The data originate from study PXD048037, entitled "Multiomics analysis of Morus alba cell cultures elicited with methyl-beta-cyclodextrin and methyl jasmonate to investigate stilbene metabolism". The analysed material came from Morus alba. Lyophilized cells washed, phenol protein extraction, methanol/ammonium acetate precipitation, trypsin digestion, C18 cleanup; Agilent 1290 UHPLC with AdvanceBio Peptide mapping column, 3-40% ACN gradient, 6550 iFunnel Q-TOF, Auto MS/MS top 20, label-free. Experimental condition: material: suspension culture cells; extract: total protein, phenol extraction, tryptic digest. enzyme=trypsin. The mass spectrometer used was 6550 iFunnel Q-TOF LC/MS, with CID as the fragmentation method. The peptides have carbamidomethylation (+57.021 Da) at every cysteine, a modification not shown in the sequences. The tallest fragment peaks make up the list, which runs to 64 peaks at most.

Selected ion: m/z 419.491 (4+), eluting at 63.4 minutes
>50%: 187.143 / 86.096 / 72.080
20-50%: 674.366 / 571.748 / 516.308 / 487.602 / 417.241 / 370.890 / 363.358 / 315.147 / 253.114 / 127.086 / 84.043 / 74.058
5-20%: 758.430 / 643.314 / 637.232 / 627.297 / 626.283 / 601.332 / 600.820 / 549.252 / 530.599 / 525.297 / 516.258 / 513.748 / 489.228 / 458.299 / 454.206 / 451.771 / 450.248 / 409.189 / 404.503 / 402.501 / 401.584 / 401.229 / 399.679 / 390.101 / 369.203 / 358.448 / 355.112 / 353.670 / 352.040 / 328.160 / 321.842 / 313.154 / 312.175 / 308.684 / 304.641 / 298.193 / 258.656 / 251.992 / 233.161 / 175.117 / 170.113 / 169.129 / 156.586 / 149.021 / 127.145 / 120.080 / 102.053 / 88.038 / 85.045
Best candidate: TLLFGEKAVTVFGHR
Certainty: 98%
Theoretical neutral mass: 1673.9253 Da; Backbone bonds with an ion: 8 of 14
Ions assigned: 175.117 [y(1)+ +R], 312.175 [y(2)+ +H], 369.203 [y(3)+ +G], 516.258 [y(4)+ +F], 600.820 [y(11)++], 674.366 [y(12)++ +F], 487.602 [y(13)+++ +L], 525.297 [y(14)+++ +L], 74.058 [a(1)+], 187.143 [a(2)+], 72.080 [V immonium], 84.043 [E-H2O immonium], 86.096 [L/I immonium], 102.053 [E immonium], 120.080 [F immonium]